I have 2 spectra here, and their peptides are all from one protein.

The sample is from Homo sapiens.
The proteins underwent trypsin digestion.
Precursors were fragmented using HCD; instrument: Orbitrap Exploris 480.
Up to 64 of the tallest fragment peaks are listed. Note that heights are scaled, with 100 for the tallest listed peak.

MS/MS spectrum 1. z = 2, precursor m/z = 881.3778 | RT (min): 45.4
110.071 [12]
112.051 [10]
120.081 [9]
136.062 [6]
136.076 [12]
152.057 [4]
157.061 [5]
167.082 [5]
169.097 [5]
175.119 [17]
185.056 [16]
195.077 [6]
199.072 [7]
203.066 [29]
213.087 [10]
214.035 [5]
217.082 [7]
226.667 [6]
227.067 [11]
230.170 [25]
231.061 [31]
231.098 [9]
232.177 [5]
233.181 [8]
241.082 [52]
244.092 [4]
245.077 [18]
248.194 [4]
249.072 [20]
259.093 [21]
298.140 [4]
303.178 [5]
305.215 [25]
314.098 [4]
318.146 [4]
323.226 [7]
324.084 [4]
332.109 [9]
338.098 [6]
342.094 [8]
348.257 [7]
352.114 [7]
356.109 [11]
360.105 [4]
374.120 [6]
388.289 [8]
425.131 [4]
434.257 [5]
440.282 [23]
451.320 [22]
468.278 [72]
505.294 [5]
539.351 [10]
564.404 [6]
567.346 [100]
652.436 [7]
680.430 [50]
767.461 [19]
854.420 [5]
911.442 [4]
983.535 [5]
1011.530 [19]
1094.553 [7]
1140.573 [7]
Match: (+304.21)-YVISDEEEEDDD
Estimated confidence: near certain
Annotation: 136.076 imm(Y), 185.056 SD-H2O internal, 203.066 SD internal, 217.082 DE-CO internal, 227.067 DE-H2O internal, 231.061 y2-H2O, 231.098 EE-CO internal, 241.082 EE-H2O internal, 245.077 DE internal, 249.072 y2, 259.093 EE internal, 305.215 tag ion, 314.098 SDE-H2O internal, 332.109 SDE internal, 342.094 EDD-H2O internal, 356.109 DEE-H2O internal, 360.105 EDD internal, 374.120 DEE internal, 440.282 a1, 468.278 b1, 539.351 a2, 567.346 b2, 652.436 a3, 680.430 b3, 767.461 b4, 983.535 a6, 1011.530 b6, 1140.573 b7

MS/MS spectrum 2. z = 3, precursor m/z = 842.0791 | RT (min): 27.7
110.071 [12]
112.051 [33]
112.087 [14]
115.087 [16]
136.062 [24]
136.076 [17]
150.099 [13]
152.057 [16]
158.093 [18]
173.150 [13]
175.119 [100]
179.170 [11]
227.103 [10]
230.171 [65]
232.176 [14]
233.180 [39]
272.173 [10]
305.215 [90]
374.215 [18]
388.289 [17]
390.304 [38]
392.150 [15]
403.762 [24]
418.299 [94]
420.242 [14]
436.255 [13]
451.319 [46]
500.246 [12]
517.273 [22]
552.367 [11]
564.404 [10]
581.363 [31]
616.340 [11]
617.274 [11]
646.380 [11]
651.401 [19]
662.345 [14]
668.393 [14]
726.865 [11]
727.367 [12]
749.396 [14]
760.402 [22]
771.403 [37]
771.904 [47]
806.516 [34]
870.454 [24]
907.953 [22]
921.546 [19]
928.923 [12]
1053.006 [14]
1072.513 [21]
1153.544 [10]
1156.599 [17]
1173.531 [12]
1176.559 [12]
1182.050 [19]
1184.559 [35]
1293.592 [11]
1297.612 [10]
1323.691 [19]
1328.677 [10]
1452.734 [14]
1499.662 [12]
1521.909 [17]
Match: (+304.21)-IYSSDSDEGSEEDK(+304.21)AQR
Estimated confidence: near certain
Annotation: 112.087 imm(R-NH3), 136.076 imm(Y), 158.093 y1-NH3, 175.119 y1, 305.215 tag ion, 374.215 y3, 390.304 a1, 403.762 y4++, 418.299 b1, 581.363 b2, 662.345 y9++, 668.393 b3, 726.865 y10++, 727.367 y10++ isotope, 806.516 y4, 870.454 b5, 921.546 y5, 928.923 y14++, 1072.513 b7, 1323.691 y9, 1452.734 y10

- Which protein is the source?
  RNA polymerase-associated protein LEO1 (LEO1, Q8WVC0).

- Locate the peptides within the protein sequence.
  IYSSDSDEGSEEDKAQR (605-621), YVISDEEEEDDD (655-666).

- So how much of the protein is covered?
  29 of 666 residues; coverage 4%.